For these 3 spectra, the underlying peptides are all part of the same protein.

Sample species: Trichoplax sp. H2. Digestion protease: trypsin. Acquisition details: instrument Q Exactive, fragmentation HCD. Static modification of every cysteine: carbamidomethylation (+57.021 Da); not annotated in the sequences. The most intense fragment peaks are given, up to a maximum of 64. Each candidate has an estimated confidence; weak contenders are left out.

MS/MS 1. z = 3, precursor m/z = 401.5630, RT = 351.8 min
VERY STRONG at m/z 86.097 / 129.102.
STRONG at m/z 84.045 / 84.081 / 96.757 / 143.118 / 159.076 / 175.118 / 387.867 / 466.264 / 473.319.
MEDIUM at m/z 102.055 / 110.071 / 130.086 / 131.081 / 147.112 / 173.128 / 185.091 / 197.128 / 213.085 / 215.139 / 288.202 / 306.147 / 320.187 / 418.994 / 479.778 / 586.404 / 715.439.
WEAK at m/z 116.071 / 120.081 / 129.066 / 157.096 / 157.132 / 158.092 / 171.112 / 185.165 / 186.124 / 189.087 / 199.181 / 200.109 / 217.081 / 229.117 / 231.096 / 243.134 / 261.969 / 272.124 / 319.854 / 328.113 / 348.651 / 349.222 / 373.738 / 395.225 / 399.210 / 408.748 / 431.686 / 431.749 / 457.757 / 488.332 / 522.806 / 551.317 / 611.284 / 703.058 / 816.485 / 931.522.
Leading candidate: TGLDTEIGKIR, almost certain
Labelled peaks:
| m/z | ion |
|---|---|
| 84.045 | immonium E-18 |
| 84.081 | immonium K-17 |
| 86.097 | immonium L/I |
| 102.055 | immonium E |
| 131.081 | a2 |
| 143.118 | GL-28 internal |
| 158.092 | y1-17 |
| 159.076 | b2 |
| 171.112 | GL internal |
| 175.118 | y1 |
| 186.124 | GK internal |
| 189.087 | DT-28 internal |
| 213.085 | TE-18 internal |
| 215.139 | EI-28 internal |
| 217.081 | DT internal |
| 229.117 | LD internal |
| 231.096 | TE internal |
| 243.134 | EI internal |
| 288.202 | y2 |
| 349.222 | y6-18(2+) |
| 408.748 | y7(2+) |
| 466.264 | y8(2+) |
| 473.319 | y4 |
| 522.806 | y9(2+) |
| 551.317 | y10(2+) |
| 586.404 | y5 |
| 715.439 | y6 |
| 816.485 | y7 |
| 931.522 | y8 |

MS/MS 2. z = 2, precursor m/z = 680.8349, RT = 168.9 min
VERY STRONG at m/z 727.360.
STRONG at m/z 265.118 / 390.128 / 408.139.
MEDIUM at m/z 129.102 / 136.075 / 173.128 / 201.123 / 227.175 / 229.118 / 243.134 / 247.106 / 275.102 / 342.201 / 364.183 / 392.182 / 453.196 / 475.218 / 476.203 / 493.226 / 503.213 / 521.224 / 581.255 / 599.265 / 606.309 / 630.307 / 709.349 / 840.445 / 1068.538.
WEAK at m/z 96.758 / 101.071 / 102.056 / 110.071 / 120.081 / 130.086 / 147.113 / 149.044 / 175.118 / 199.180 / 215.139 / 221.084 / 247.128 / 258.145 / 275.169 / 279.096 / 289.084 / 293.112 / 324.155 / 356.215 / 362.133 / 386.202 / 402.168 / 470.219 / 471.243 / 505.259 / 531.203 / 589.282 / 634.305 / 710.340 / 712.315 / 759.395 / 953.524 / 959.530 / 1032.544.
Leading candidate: EYDLLPPEEQK, almost certain
Labelled peaks:
| m/z | ion |
|---|---|
| 101.071 | immonium Q |
| 102.056 | a1 |
| 129.102 | y1-18 |
| 130.086 | y1-17 |
| 136.075 | immonium Y |
| 147.113 | y1 |
| 199.180 | LL-28 internal |
| 201.123 | DL-28 internal |
| 227.175 | LL internal |
| 229.118 | DL internal |
| 258.145 | y2-17 |
| 265.118 | a2 |
| 275.102 | b2-18 |
| 275.169 | y2 |
| 279.096 | YD internal |
| 293.112 | b2 |
| 324.155 | PPE internal |
| 342.201 | DLL internal |
| 364.183 | y6(2+) |
| 386.202 | y3-18 |
| 390.128 | b3-18 |
| 392.182 | YDL internal |
| 408.139 | b3 |
| 453.196 | PPEE internal |
| 493.226 | a4 |
| 503.213 | b4-18 |
| 521.224 | b4 |
| 581.255 | PPEEQ internal |
| 606.309 | a5 |
| 630.307 | y5 |
| 634.305 | b5 |
| 709.349 | y6-18 |
| 710.340 | y6-17 |
| 727.360 | y6 |
| 840.445 | y7 |
| 953.524 | y8 |

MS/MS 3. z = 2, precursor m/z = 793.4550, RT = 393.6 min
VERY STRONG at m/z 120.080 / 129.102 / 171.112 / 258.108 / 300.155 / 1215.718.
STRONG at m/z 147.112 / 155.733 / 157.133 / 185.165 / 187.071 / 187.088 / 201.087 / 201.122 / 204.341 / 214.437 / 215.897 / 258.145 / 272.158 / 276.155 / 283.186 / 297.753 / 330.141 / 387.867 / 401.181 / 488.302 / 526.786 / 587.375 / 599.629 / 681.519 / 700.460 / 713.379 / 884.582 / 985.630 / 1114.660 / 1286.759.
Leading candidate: IGEATETALLVLVEK, almost certain
Labelled peaks:
| m/z | ion |
|---|---|
| 129.102 | y1-18 |
| 147.112 | y1 |
| 171.112 | b2 |
| 187.071 | GE internal |
| 201.087 | EA internal |
| 258.108 | GEA internal |
| 258.145 | y2-18 |
| 272.158 | a3 |
| 276.155 | y2 |
| 300.155 | b3 |
| 488.302 | y4 |
| 587.375 | y5 |
| 700.460 | y6 |
| 884.582 | y8 |
| 985.630 | y9 |
| 1114.660 | y10 |
| 1215.718 | y11 |
| 1286.759 | y12 |

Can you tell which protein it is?
Calcium-transporting ATPase (TRIADDRAFT_28963, B3S4L8, Trichoplax adhaerens).

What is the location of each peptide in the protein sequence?
TGLDTEIGKIR (226-236), IGEATETALLVLVEK (438-452), EYDLLPPEEQK (663-673).

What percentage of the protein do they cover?
37/994 residues (4%).